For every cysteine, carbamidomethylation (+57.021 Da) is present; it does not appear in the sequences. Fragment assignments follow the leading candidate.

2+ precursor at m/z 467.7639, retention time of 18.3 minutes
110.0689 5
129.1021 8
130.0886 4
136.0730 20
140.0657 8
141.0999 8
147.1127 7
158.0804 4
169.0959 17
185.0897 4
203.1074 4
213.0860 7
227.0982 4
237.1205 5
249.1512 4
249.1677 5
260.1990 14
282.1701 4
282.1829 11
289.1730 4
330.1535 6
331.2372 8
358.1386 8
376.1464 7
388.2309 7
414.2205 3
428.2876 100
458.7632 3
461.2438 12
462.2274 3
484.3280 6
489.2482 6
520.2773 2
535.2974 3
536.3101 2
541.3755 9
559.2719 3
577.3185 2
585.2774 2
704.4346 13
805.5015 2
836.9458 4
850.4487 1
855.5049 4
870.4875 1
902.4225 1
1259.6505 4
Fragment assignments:
428.2876 → y4
136.0730 → immonium Y
260.1990 → y2
704.4346 → y6
282.1829 → int IPA
541.3755 → y5
331.2372 → y3
129.1021 → y1-H2O
376.1464 → b3-H2O
147.1127 → y1
213.0860 → b2-H2O
203.1074 → a2
130.0886 → y1-NH3
458.7632 → parent-H2O 2+
805.5015 → y7
Sequence: ETYIPALK - 0.99
Precursor mass error: -4.2 ppm
Intensity explained: 59%
Bond coverage: 7 of 7
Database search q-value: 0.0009
Neutral mass: 933.513 Da
Order taken from the database: none

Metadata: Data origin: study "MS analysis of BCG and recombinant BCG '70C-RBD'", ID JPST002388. Recorded for this sample: organism: Mycobacterium bovis BCG; medium: Sauton medium; extract: SDS-PAGE gel band, in-gel trypsin digest. The proteins were cleaved with trypsin. Acquired on TripleTOF 5600.